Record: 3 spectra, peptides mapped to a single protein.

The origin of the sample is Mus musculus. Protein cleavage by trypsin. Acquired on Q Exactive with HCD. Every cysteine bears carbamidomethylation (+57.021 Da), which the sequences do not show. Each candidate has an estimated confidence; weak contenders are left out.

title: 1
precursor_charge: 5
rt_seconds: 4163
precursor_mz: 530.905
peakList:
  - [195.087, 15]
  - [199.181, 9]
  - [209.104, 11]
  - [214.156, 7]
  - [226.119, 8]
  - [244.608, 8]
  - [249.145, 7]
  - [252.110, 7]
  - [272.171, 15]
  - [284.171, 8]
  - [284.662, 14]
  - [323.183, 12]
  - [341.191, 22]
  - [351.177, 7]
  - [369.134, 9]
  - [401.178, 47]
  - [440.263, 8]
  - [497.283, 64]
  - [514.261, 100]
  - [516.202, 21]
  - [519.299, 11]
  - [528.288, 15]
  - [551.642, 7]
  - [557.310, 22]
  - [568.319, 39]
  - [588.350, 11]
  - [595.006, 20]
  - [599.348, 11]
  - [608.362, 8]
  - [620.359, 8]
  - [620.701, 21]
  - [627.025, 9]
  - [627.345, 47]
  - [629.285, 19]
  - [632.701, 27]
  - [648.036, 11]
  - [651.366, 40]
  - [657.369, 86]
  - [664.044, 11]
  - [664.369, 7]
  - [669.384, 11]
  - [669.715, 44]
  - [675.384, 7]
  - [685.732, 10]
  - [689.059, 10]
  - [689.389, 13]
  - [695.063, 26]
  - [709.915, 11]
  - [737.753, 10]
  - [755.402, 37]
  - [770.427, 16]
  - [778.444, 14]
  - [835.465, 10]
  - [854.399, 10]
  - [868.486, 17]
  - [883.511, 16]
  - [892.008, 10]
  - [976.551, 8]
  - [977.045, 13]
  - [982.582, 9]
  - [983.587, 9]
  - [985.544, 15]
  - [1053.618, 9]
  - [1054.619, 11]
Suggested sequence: REDLIQIINHNLRPGLSLAGVGHK
Confidence: high
Ion assignments: internal GH at 195.087 | y5^2 at 249.145 | internal NH at 252.110 | y2 at 284.171 | y6^2 at 284.662 | y3-H2O at 323.183 | y3 at 341.191 | internal GVGH at 351.177 | b3 at 401.178 | y4 at 440.263 | y5 at 497.283 | b4 at 514.261 | y15^3 at 519.299 | y16^3 at 557.310 | y6 at 568.319 | y17^3 at 595.006 | a5 at 599.348 | b5 at 627.345 | y18^3 at 632.701 | b17^3 at 657.369 | y19^3 at 675.384 | b18^3 at 695.063 | y14^2 at 709.915 | b20^3 at 737.753 | b6 at 755.402 | y15^2 at 778.444 | y16^2 at 835.465 | b7 at 868.486 | y17^2 at 892.008 | b17-H2O^2 at 976.551 | b17-H2O^2 13C at 977.045 | b17^2 at 985.544

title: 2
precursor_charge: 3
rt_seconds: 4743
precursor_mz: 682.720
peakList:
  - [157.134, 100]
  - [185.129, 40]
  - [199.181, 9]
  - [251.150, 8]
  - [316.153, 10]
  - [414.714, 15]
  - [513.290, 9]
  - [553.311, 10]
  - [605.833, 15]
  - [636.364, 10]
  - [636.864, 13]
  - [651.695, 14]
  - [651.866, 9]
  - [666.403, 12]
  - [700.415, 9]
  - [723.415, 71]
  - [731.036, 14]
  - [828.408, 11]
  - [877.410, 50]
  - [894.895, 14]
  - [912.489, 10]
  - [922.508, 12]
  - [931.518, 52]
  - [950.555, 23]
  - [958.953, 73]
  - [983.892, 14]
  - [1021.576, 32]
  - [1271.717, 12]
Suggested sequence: ALSDLFKHLANIGLSYRK
Confidence: high
Ion assignments: a2 at 157.134 | b2 at 185.129 | internal HL at 251.150 | internal LSD at 316.153 | b9^2 at 513.290 | y4 at 553.311 | b11^2 at 605.833 | y11^2 at 636.364 | y11^2 13C at 636.864 | y5 at 666.403 | y12^2 at 700.415 | y6 at 723.415 | b8 at 912.489 | y16-H2O^2 at 922.508 | y16^2 at 931.518 | y8 at 950.555 | y9 at 1021.576 | y11 at 1271.717

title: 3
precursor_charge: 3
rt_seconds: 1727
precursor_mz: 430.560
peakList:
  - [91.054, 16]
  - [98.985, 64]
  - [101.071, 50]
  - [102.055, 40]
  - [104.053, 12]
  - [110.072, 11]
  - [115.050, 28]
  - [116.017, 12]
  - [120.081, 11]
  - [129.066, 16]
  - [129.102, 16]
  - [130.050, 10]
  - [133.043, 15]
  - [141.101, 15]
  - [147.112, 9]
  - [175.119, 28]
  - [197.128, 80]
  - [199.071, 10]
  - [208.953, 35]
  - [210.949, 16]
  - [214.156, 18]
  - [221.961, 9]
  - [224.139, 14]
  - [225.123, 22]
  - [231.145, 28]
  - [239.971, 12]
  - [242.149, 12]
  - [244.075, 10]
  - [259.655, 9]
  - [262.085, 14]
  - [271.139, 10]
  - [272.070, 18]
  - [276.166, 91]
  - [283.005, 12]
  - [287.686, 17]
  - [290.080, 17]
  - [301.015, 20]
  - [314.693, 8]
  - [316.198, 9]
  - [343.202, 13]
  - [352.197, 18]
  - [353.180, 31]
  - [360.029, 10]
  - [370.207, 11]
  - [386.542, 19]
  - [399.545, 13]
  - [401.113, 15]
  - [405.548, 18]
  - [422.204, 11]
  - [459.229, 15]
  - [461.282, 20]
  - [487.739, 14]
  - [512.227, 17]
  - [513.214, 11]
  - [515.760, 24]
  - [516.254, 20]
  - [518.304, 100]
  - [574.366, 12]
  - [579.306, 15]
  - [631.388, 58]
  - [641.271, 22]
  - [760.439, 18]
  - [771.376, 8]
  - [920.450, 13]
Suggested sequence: QLQCELK[+114.0429]TR
Confidence: high
Ion assignments: a1 at 101.071 | immonium E at 102.055 | immonium C(cam) at 133.043 | y1 at 175.119 | a2 at 214.156 | b2-H2O at 224.139 | b2-NH3 at 225.123 | b2 at 242.149 | y3^2 at 259.655 | internal CE-CO at 262.085 | internal CE-H2O at 272.070 | y2 at 276.166 | internal CE at 290.080 | y4^2 at 316.198 | b3-H2O at 352.197 | b3-NH3 at 353.180 | b3 at 370.207 | b4-H2O at 512.227 | b4-NH3 at 513.214 | y7-H2O^2 at 515.760 | y7-NH3^2 at 516.254 | y3 at 518.304 | y4 at 631.388 | b5-H2O at 641.271 | y6 at 920.450

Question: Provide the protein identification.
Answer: Midasin (Mdn1, A2ANY6).